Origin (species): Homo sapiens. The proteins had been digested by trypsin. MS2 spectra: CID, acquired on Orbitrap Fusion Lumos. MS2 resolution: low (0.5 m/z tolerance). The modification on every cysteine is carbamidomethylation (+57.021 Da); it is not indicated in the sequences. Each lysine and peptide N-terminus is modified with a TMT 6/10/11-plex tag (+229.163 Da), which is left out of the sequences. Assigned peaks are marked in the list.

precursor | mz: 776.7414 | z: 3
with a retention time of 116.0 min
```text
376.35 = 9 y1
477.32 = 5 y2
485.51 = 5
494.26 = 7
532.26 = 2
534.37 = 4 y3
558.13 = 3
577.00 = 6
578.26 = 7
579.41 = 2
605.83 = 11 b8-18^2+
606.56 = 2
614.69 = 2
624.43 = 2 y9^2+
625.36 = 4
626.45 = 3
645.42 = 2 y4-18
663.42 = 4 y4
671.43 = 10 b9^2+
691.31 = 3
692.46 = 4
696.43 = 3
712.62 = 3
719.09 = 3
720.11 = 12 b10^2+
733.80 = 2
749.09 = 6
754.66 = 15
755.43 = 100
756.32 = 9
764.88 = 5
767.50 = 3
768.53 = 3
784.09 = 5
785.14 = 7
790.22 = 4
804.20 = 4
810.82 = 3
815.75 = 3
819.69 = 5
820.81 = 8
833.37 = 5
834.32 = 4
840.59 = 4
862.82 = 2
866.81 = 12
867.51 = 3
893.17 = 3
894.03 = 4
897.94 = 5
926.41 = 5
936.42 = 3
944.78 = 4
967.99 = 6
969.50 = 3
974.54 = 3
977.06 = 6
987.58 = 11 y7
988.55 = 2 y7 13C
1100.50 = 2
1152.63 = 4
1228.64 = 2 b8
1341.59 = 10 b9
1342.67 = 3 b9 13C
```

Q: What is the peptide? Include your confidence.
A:
- LMMCQSTFLPQVEGTK [0.99]